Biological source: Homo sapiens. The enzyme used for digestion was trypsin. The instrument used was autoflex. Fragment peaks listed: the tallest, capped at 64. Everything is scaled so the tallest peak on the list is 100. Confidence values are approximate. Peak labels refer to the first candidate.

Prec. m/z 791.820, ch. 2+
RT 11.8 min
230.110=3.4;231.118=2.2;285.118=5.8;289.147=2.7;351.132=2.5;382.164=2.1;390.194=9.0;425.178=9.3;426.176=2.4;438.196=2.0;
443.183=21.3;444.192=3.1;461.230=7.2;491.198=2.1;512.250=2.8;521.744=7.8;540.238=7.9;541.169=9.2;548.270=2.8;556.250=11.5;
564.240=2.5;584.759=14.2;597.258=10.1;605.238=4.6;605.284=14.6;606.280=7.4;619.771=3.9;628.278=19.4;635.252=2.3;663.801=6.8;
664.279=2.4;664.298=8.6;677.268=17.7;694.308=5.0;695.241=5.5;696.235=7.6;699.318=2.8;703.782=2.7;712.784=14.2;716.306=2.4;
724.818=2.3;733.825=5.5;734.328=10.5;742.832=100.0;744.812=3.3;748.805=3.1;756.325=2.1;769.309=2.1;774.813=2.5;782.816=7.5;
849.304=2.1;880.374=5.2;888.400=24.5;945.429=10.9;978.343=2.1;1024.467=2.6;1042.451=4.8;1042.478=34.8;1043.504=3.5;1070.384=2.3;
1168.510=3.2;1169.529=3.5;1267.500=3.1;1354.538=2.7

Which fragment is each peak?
[(390.19, "y4+"), (461.23, "y5+ +A"), (548.27, "y6+ +S"), (605.28, "y7+ +G"), (734.33, "y8+ +E"), (888.40, "y10+ +PG"), (945.43, "y11+ +G"), (1042.48, "y12+ +P"), (521.74, "y12++"), (605.24, "y13++ +S[+79.9663]"), (677.27, "y15++ +SG"), (712.78, "y16++ +A"), (230.11, "b3+ +SAA"), (541.17, "b6+ +SGS[+79.9663]"), (695.24, "b8+ +PG"), (849.30, "b10+ +PG"), (978.34, "b11+ +E"), (716.31, "y8-H2O+"), (1024.47, "y12-H2O+"), (556.25, "y13-H3PO4++"), (1168.51, "y14-H3PO4+"), (584.76, "y14-H3PO4++"), (628.28, "y15-H3PO4++"), (663.80, "y16-H3PO4++"), (703.78, "y16-H2O++"), (699.32, "y17-H3PO4++"), (443.18, "b6-H3PO4+"), (540.24, "b7-H3PO4+"), (597.26, "b8-H3PO4+"), (694.31, "b9-H3PO4+"), (880.37, "b11-H3PO4+"), (742.83, "prec-H3PO4++"), (782.82, "prec-H2O++"), (438.20, "internal-PGPGE"), (664.30, "y16-H3PO4++ isotope")]

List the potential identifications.
SAASGS[+79.9663]PGPGEGSAGGEK
Confidence: firm
Could also be: none found

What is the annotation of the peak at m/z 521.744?
The peak at m/z 521.744 is the ion y12++, which here means the last 12 residues (PGPGEGSAGGEK), charge 2+.

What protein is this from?
Transcription intermediary factor 1-beta (TRIM28, Q13263), residues 14 to 31.